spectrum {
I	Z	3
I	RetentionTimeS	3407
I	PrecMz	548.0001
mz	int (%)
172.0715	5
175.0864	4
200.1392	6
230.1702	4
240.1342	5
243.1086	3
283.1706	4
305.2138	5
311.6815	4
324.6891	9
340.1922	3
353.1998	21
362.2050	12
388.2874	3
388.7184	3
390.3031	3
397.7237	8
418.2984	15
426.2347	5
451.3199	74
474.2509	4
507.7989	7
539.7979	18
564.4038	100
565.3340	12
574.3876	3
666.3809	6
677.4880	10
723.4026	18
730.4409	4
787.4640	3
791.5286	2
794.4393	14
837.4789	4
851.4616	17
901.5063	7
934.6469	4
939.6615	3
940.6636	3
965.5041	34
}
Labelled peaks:
internal-GN	172.07
internal-AGN	243.11
tag ion	305.21
a1+	390.30
b1+	418.30
y1+	451.32
y2+	564.40
b2+	565.33
b3+	666.38
y3+	677.49
b4+	723.40
b5-CH4SO+	730.44
b6-CH4SO+	787.46
y4+	791.53
b5+	794.44
b6+	851.46
b7-CH4SO+	901.51
b7+	965.50
Best match: (+304.21)-LM(+15.99)TGAGNILK(+304.21)
Confidence in the match: 99%
Could also be: n/a
PTMs: a TMTpro tag on the N-terminus, oxidation on M2 and a TMTpro tag on K10; Precursor error: +0.3 ppm; Observed mass: 1640.978 Da; Residues the ladder does not order: none

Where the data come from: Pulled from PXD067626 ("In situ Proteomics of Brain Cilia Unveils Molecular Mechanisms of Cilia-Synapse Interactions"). The biological source of the sample is Mus musculus. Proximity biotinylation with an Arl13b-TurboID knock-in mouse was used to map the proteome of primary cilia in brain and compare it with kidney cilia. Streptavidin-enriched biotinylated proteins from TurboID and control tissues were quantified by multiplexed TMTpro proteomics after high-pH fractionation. Digestion of the proteins employed trypsin. Fragmentation used: HCD.